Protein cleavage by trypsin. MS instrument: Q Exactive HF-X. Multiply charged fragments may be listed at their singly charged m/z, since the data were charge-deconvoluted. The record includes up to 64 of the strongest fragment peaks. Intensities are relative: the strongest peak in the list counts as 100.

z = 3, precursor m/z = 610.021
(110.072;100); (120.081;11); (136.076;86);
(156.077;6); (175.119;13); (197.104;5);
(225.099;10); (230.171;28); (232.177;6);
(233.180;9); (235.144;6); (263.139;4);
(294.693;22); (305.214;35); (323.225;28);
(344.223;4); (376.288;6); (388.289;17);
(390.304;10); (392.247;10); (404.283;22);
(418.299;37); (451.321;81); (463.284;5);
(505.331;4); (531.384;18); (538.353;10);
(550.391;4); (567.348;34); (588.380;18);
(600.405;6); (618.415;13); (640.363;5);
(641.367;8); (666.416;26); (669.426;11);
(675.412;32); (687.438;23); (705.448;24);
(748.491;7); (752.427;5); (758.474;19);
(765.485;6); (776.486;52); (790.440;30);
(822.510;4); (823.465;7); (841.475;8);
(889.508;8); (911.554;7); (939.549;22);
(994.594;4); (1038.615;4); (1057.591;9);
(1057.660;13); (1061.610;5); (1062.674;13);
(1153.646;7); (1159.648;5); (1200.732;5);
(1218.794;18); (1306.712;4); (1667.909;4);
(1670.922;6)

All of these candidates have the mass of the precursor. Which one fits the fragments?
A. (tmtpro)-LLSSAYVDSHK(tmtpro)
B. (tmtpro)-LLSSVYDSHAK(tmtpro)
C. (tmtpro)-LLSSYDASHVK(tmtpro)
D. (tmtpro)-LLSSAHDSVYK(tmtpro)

Answer: A ((tmtpro)-LLSSAYVDSHK(tmtpro)). The number of matched b and y ions is 14 for A, 6 for B, 8 for C and 6 for D.

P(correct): 0.99
Explained peaks:
| m/z | ion |
|---|---|
| 451.321 | y1 |
| 588.380 | y2 |
| 294.693 | y2^2 |
| 675.412 | y3 |
| 790.440 | y4 |
| 889.508 | y5 |
| 418.299 | b1 |
| 531.384 | b2 |
| 618.415 | b3 |
| 705.448 | b4 |
| 776.486 | b5 |
| 939.549 | b6 |
| 1038.615 | b7 |
| 1153.646 | b8 |
| 600.405 | b3-H2O |
| 687.438 | b4-H2O |
| 758.474 | b5-H2O |
| 390.304 | a1 |
| 748.491 | a5 |
| 911.554 | a6 |
| 197.104 | internal-SH-CO |
| 225.099 | internal-SH |
| 235.144 | internal-YV-CO |
| 263.139 | internal-YV |
| 110.072 | immonium H |
| 136.076 | immonium Y |
| 305.214 | intact tag |